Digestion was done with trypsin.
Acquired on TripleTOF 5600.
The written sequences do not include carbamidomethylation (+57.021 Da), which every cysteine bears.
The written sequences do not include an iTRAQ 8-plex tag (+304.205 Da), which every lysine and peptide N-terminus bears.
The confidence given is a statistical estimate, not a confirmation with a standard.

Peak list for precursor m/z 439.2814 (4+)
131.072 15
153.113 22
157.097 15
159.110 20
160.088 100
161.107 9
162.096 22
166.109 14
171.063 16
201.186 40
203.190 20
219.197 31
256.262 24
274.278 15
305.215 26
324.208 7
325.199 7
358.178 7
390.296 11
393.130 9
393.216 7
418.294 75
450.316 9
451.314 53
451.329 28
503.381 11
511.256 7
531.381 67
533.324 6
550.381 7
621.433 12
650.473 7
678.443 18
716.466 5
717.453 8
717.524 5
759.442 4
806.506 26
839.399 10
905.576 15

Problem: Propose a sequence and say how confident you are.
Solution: LIFQVLDAVK (99%)

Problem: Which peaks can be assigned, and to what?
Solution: a1 at 390.30; b1 at 418.29; y1 at 451.31; a2 at 503.38; b2 at 531.38; y2 at 550.38; y3 at 621.43; b3 at 678.44; b4 at 806.51; b5 at 905.58

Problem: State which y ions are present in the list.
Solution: y1, y2 and y3.